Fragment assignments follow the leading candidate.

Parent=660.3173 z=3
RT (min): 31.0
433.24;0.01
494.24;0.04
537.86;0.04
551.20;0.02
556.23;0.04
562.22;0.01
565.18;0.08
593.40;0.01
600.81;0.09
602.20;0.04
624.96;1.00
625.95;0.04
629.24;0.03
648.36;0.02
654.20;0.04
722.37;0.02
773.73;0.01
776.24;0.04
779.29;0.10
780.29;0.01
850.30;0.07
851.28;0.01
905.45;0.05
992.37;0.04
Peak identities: y3 = 722.37, y4 = 779.29, y5 = 850.30, y6 2+ = 494.24, y7 2+ = 537.86, y8 2+ = 602.20, b5 = 776.24, b6 = 905.45, b7 = 992.37, b8 2+ = 565.18, b9 2+ = 600.81, b10 2+ = 629.24, b8-H2O 2+ = 556.23, precursor-H2O 3+ = 654.20, y4 M+1 = 780.29, y5 M+1 = 851.28
Match: (tmt)-TC(cam)VADESHAGC(cam)E(cam)K(tmt) [0.90]
Formula: C74[13C]8H133N21[15N]2O29S2; Precursor error: +0.5 ppm; Explained intensity: 40%; Protein match: Albumin (ALB, P02769); Protein positions: 76-88; Observed mass: 1977.930 Da

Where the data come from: Sample from Mus musculus. Peptides were produced with trypsin as the protease. Tandem mass spectra were obtained by CID. MS2 resolution: low (0.5 m/z tolerance).